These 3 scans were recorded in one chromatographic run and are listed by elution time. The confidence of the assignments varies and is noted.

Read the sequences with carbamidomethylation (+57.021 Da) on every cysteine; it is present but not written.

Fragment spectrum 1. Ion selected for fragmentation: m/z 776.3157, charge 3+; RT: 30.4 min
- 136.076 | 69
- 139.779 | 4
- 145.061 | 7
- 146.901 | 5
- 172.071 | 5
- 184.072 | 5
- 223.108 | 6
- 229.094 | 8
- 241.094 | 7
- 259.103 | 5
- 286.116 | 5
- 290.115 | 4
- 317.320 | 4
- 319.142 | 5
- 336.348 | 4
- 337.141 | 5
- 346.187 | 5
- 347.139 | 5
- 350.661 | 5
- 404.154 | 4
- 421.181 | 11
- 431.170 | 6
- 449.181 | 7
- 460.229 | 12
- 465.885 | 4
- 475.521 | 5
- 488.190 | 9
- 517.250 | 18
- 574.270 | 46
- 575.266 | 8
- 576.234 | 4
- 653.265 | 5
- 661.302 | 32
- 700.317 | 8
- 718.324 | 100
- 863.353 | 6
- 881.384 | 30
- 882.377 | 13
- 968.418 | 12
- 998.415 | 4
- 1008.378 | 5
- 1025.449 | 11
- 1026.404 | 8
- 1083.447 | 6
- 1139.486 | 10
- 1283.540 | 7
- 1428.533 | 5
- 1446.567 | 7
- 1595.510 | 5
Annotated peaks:
- 346.187: y4
- 460.229: y6 +GG
- 517.250: y7 +G
- 574.270: y8 +G
- 661.302: y9 +S
- 718.324: y10 +G
- 881.384: y11 +Y
- 968.418: y12 +S
- 1025.449: y13 +G
- 1139.486: y15 +GG
- 1283.540: y17 +GS
- 172.071: b3 +GGG
- 229.094: b4 +G
- 286.116: b5 +G
- 449.181: b6 +Y
- 1446.567: b19
- 700.317: y10-H2O
- 350.661: y10-H2O++
- 431.170: b6-H2O
- 488.190: b7-H2O
- 1026.404: b13-H2O
- 1428.533: b19-H2O
- 421.181: a6
- 145.061: int(GS)
- 259.103: int(GSGG)
- 136.076: imm Y
Best hit: GGGGGYGSGGSSYGSGGGSYGSGGGGGGGR
Confidence: 0.99
Competing matches: none

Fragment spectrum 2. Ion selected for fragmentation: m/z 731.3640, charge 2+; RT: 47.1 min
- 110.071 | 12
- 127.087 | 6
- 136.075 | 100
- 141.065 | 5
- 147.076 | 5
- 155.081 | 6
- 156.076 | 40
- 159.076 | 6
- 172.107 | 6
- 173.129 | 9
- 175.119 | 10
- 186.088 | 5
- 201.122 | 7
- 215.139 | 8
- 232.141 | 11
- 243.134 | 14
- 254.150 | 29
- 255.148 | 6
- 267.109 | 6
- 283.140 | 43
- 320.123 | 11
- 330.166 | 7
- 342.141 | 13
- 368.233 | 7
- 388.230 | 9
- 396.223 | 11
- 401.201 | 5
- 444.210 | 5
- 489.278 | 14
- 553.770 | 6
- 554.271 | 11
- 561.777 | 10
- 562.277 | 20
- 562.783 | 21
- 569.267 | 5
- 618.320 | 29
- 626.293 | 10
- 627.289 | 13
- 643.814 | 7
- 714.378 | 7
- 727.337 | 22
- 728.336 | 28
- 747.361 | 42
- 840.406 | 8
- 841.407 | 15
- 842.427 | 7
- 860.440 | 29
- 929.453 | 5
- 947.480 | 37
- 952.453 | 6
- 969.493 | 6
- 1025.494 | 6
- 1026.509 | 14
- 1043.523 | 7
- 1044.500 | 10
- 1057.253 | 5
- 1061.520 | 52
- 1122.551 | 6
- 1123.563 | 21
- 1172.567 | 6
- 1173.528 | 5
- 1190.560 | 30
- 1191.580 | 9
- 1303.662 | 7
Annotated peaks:
- 175.119: y1 +R
- 232.141: y2 +G
- 388.230: y3 +K(+27.99)
- 489.278: y4 +T
- 618.320: y5 +E
- 747.361: y6 +E
- 860.440: y7 +L
- 947.480: y8 +S
- 1061.520: y9 +N
- 1190.560: y10 +E
- 1303.662: y11 +L
- 159.076: b2 +AS
- 401.201: b4 +LE
- 842.427: y7-H2O
- 1043.523: y9-H2O
- 1044.500: y9-NH3
- 1172.567: y10-H2O
- 1173.528: y10-NH3
- 643.814: y11-NH3++
- 141.065: b2-H2O
- 254.150: b3-H2O
- 330.166: int(SLE)
- 444.210: int(SLEN)
Best hit: ASLENSLEETK(+27.99)GR
Confidence: 0.90
Competing matches: none

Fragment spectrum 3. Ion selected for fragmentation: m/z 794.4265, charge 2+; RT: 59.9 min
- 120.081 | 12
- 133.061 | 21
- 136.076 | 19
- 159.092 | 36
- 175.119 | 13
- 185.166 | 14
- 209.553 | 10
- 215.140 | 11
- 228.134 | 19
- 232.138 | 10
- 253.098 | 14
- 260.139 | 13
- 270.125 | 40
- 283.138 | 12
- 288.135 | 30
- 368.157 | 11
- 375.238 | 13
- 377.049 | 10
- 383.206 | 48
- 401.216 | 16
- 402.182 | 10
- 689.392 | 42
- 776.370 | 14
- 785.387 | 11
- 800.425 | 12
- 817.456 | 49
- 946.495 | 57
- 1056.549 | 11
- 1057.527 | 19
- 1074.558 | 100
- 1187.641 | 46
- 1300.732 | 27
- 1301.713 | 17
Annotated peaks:
- 175.119: y1 +R
- 375.238: y3 +TV
- 689.392: y6 +GTK(+27.99)
- 817.456: y7 +Q
- 946.495: y8 +E
- 1074.558: y9 +Q
- 1187.641: y10 +L
- 1300.732: y11 +L
- 288.135: b2 +WT
- 401.216: b3 +L
- 1057.527: b9
- 800.425: y7-NH3
- 1056.549: y9-H2O
- 270.125: b2-H2O
- 383.206: b3-H2O
- 260.139: a2
- 215.140: int(TL)
- 159.092: imm W
Best hit: WTLLQEQGTK(+27.99)TVR
Confidence: 0.70
Competing matches: WTLLQEQGT(+27.99)KTVR (0.15); something else (0.15)
Positional isomers that this scan does not fully resolve.

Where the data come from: Taxonomy: Homo sapiens. Experimental condition: material: laser-microdissected kidney biopsy tissue (FFPE); clinical group: idiopathic nephrotic syndrome. The digestion used trypsin. The peptide ions were fragmented by HCD; the mass spectrometer was Orbitrap Exploris 480.